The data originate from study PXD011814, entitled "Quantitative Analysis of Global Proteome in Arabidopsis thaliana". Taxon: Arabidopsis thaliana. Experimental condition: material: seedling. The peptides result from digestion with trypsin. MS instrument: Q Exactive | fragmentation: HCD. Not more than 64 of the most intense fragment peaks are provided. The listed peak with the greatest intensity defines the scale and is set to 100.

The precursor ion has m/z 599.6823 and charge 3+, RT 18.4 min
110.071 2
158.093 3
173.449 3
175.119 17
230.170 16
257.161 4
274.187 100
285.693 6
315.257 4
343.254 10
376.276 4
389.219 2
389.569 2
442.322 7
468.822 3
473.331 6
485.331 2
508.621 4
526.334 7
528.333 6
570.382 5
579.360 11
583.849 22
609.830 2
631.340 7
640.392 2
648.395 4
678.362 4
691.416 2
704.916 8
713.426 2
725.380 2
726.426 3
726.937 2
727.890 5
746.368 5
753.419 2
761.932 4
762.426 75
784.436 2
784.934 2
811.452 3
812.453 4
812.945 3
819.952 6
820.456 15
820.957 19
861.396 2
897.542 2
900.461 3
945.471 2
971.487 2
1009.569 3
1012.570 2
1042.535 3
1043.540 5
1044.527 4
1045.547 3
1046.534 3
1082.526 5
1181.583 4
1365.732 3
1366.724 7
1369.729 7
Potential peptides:
* [TMT6plex]-LVHK[TMT6plex]DDIEDVR, 99%
Molecular formula: C73[13C]8H135N19[15N]2O24 | Precursor error: +2.9 ppm | Intensity explained: 64% | Cleavages seen: 10 of 10 | Residues the ladder does not order: none
Fragment ions:
m/z 175.119: y1
m/z 274.187: y2
m/z 631.340: y5
m/z 746.368: y6
m/z 861.396: y7
m/z 609.830: y8++
m/z 678.362: y9++
m/z 727.890: y10++
m/z 343.254: b1
m/z 442.322: b2
m/z 468.822: b4++
m/z 526.334: b5++
m/z 583.849: b6++
m/z 640.392: b7++
m/z 704.916: b8++
m/z 762.426: b9++
m/z 158.093: y1-NH3
m/z 257.161: y2-NH3
m/z 753.419: b9-H2O++
m/z 315.257: a1
m/z 725.380: int HK[TMT6plex]DD
m/z 110.071: immonium H
m/z 230.170: intact tag